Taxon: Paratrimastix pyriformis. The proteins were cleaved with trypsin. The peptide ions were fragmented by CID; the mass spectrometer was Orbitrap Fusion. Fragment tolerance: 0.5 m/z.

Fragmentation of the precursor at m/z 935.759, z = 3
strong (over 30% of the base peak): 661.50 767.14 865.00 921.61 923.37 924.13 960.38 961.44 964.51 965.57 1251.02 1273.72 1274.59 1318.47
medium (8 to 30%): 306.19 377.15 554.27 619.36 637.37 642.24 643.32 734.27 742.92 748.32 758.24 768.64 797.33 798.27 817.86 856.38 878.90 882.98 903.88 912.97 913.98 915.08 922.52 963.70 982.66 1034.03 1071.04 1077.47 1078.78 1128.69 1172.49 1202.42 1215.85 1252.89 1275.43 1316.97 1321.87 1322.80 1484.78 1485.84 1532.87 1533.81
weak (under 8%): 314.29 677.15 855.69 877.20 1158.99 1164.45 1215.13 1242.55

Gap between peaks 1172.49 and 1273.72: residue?
The interval measures 101.23 and matches threonine (T), residue mass 101.05.

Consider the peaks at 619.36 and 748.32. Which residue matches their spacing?
The interval measures 128.96 and matches glutamate (E), residue mass 129.04.

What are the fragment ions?
306.19 is y2; 377.15 is y3; 619.36 is y5; 661.50 is y11++; 742.92 is b10++; 748.32 is y6; 767.14 is y13++; 797.33 is b4; 798.27 is b4 isotope; 817.86 is y14++; 865.00 is b12++; 921.61 is b13++; 923.37 is y16++; 960.38 is b5; 961.44 is b5 isotope; 964.51 is y8; 965.57 is y8 isotope; 1077.47 is y9; 1158.99 is b17++; 1172.49 is b7; 1215.13 is b18++; 1251.02 is b19++; 1273.72 is b8; 1274.59 is b8 isotope; 1321.87 is y11; 1322.80 is y11 isotope; 1484.78 is b10; 1485.84 is b10 isotope; 1532.87 is y13

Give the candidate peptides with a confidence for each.
1. (+229.16)-YDC(+57.02)EYPDTPNPFISEEELAMR: 99%

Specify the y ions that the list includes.
y2, y3, y5, y6, y8, y9, y11, y13, y14 and y16.

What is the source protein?
Man1/Src1-like C-terminal domain-containing protein (PAPYR_8339, A0ABQ8UGJ0), residues 549 to 569.

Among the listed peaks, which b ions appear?
b4, b5, b7, b8, b10, b12, b13, b17, b18 and b19.

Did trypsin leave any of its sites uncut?
No missed cleavages.